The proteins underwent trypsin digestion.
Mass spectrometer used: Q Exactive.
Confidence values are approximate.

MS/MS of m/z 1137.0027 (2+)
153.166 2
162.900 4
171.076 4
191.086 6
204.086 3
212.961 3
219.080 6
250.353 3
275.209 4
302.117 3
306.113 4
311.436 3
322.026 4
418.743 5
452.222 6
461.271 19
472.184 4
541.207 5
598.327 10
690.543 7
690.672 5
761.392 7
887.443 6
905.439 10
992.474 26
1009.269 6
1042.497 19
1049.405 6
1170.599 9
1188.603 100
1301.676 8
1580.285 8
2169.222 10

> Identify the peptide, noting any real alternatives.
SMSTTSC[Carbamidomethyl]GC[Carbamidomethyl]LPVSGSYHGEKK (0.99)

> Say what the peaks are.
191.086 a2
219.080 b2
275.209 y2
306.113 b3
452.222 HGEK internal
461.271 y4
598.327 y5
761.392 y6
887.443 y8-H2O
905.439 y8
992.474 y9
1170.599 y11-H2O
1188.603 y11
1301.676 y12